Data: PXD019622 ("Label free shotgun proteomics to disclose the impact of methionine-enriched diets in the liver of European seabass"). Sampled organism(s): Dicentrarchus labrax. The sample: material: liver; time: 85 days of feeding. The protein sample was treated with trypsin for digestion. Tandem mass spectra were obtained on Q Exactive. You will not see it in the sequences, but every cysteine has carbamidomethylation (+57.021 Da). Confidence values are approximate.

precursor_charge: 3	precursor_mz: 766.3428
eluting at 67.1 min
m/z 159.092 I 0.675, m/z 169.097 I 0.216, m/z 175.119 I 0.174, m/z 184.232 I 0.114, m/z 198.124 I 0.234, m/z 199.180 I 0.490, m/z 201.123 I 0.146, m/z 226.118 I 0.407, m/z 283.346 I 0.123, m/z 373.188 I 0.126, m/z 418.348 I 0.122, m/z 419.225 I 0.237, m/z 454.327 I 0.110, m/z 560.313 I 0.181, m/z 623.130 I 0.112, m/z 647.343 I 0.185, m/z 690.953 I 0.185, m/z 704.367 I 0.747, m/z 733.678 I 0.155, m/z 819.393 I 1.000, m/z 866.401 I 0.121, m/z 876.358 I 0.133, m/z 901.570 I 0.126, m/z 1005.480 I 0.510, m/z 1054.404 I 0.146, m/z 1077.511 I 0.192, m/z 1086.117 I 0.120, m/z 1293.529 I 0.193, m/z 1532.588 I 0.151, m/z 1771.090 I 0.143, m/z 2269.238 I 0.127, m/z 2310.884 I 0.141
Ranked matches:
#1 EWPHQSECPAAWNGSGAVSAR	90%
Modified residues: only the fixed ones; Chemical formula: C98H141N31O32S; Calculated mass: 2296.0080 Da; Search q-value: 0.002; Organism: Dicentrarchus labrax; Measured neutral mass: 2296.007 Da; Order taken from the database: E1-C8, P9-A11, W12-N13, G16-A20
What each peak is:
m/z 159.092 I 0.675 imm(W), m/z 169.097 I 0.216 n/a, m/z 175.119 I 0.174 y1, m/z 184.232 I 0.114 n/a, m/z 198.124 I 0.234 n/a, m/z 199.180 I 0.490 n/a, m/z 201.123 I 0.146 n/a, m/z 226.118 I 0.407 n/a, m/z 283.346 I 0.123 n/a, m/z 373.188 I 0.126 n/a, m/z 418.348 I 0.122 n/a, m/z 419.225 I 0.237 n/a, m/z 454.327 I 0.110 n/a, m/z 560.313 I 0.181 y6, m/z 623.130 I 0.112 n/a, m/z 647.343 I 0.185 y7, m/z 690.953 I 0.185 n/a, m/z 704.367 I 0.747 y8, m/z 733.678 I 0.155 n/a, m/z 819.393 I 1.000 n/a, m/z 866.401 I 0.121 n/a, m/z 876.358 I 0.133 b7-18, m/z 901.570 I 0.126 n/a, m/z 1005.480 I 0.510 n/a, m/z 1054.404 I 0.146 b8, m/z 1077.511 I 0.192 n/a, m/z 1086.117 I 0.120 n/a, m/z 1293.529 I 0.193 b11, m/z 1532.588 I 0.151 n/a, m/z 1771.090 I 0.143 n/a, m/z 2269.238 I 0.127 n/a, m/z 2310.884 I 0.141 n/a